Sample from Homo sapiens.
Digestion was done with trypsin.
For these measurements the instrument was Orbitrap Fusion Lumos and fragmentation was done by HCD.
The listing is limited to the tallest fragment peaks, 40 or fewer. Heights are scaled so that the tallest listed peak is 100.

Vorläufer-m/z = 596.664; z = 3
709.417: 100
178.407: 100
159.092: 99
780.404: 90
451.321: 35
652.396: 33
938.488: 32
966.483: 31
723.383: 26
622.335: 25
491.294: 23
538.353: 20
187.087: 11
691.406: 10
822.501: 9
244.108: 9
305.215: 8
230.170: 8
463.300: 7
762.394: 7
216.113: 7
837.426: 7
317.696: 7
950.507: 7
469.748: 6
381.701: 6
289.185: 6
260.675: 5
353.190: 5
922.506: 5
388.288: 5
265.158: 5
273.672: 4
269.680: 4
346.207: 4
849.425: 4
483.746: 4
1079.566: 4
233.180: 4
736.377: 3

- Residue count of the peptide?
  Peptide length = 11 residues.

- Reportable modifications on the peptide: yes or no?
  Modified: yes (a TMTpro tag on the N-terminus and a TMTpro tag on K11).

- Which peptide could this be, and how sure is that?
  (+304.21)-WMTGWLGGGSK(+304.21)
Est. probability: 0.99

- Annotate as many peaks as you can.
    709.417 y5
  159.092 imm. W
  780.404 b4
  451.321 y1
  652.396 y4
  938.488 a5
  966.483 b5
  723.383 b3
  622.335 b2
  491.294 b1
  538.353 y2
  691.406 y5-H2O
  822.501 y6
  244.108 internal-GW
  305.215 whole tag
  463.300 a1
  762.394 b4-H2O
  216.113 internal-GW-CO
  317.696 y4-H2O++
  289.185 y3-H2O++
  260.675 y2-H2O++
  269.680 y2++
  346.207 y5-H2O++
  1079.566 b6

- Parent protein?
  Thyroid receptor-interacting protein 11 (TRIP11, Q15643), residues 1831 to 1841.